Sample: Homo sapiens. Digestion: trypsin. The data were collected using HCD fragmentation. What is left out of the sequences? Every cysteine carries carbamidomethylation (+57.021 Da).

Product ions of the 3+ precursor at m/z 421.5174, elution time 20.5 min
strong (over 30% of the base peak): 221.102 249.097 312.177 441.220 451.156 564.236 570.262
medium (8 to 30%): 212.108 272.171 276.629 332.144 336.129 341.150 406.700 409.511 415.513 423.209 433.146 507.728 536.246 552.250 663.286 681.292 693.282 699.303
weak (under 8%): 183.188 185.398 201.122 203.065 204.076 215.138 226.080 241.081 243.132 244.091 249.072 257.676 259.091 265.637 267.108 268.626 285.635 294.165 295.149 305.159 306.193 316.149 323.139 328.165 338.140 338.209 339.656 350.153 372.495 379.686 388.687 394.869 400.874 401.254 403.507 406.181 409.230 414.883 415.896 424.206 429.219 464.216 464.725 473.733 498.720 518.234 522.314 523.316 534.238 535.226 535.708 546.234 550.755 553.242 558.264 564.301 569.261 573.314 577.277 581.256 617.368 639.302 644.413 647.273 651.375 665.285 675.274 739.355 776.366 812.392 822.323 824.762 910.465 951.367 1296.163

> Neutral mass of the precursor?
It is 1261.530 Da, since (m/z − 1.00728) × 3 gives that value.

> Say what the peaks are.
{"312.18": "y2", "441.22": "y3", "570.26": "y4", "285.64": "y4^2+", "699.30": "y5", "350.15": "y5^2+", "812.39": "y6", "406.70": "y6^2+", "507.73": "y8^2+", "249.10": "b2", "336.13": "b3", "451.16": "b4", "226.08": "b4^2+", "564.24": "b5", "693.28": "b6", "822.32": "b7", "951.37": "b8", "294.17": "y2-H2O", "295.15": "y2-NH3", "423.21": "y3-H2O", "212.11": "y3-H2O^2+", "552.25": "y4-H2O", "276.63": "y4-H2O^2+", "681.29": "y5-H2O", "341.15": "y5-H2O^2+", "498.72": "y8-H2O^2+", "433.15": "b4-H2O", "546.23": "b5-H2O", "675.27": "b6-H2O", "338.14": "b6-H2O^2+", "535.71": "b9-H2O^2+", "221.10": "a2", "536.25": "a5", "665.29": "a6", "415.51": "prec-H2O^3+", "203.07": "internal SD", "215.14": "internal LE-CO", "241.08": "internal EE-H2O", "243.13": "internal LE", "259.09": "internal EE", "267.11": "internal EH", "316.15": "internal SDL"}

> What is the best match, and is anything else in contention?
(pyro)-QHSDLEEEHR
Confidence: 99%
Other candidates: -

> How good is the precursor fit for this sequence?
-1.6 ppm, based on a calculated m/z of 421.5181.

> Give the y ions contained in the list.
y2, y3, y4, y5, y6 and y8.

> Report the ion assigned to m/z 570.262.
The peak at m/z 570.262 is assigned to y4, which represents the last 4 residues (EEHR), charge 1+.